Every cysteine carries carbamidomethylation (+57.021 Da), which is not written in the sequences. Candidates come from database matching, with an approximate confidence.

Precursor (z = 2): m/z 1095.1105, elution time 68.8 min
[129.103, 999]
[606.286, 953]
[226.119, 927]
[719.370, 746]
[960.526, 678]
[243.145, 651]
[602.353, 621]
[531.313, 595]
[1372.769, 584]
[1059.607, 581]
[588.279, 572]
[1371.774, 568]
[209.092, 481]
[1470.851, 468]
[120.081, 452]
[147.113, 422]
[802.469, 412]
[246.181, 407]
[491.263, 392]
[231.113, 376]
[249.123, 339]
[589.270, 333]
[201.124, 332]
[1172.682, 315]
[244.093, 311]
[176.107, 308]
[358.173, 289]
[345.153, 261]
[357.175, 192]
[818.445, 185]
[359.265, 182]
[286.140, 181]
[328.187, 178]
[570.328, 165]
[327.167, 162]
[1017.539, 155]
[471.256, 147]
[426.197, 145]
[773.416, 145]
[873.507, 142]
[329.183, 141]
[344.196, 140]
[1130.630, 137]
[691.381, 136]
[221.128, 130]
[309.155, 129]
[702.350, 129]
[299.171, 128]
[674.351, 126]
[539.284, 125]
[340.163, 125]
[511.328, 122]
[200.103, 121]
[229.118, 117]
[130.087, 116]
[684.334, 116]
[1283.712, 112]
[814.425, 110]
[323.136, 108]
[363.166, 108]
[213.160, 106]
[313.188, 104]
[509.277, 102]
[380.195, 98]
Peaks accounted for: 147.113 y1 | 246.181 y2 | 359.265 y3 | 531.313 y5 | 602.353 y6 | 802.469 y8 | 873.507 y9 | 960.526 y10 | 1059.607 y11 | 1172.682 y12 | 1371.774 y14 | 1470.851 y15 | 249.123 b2 | 363.166 b3 | 491.263 b4 | 606.286 b5 | 719.370 b6 | 818.445 b7 | 1017.539 b9 | 1130.630 b10 | 129.103 y1-H2O | 130.087 y1-NH3 | 1283.712 y13-NH3 | 231.113 b2-H2O | 345.153 b3-H2O | 588.279 b5-H2O | 589.270 b5-NH3 | 702.350 b6-NH3 | 221.128 a2 | 691.381 a6 | 200.103 internal AQ | 201.124 internal SI | 213.160 internal IV | 229.118 internal DI | 243.145 internal NK | 244.093 internal AGD | 286.140 internal GDI | 299.171 internal VAQ | 313.188 internal AQI | 328.187 internal DIV | 329.183 internal SIAG | 357.175 internal IAGD | 358.173 internal NKD | 471.256 internal NKDI | 120.081 Imm-F | 1372.769 y14 M+1
Best hit: FTNKDIVAQIVSASIAGDIVK
Confidence in the match: 99%
PTMs: none
Calculated monoisotopic mass: 2188.2103 Da
Precursor error: -1.8 ppm
Bond coverage: 16 of 20
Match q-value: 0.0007
Measured neutral mass: 2188.206 Da
Order taken from the database: F1-T2, A8-Q9, S14-I15, G17-D18

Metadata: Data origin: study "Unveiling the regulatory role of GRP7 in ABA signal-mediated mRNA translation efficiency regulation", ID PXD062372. Sample origin: Arabidopsis thaliana. The protease used was trypsin. Fragmentation = HCD.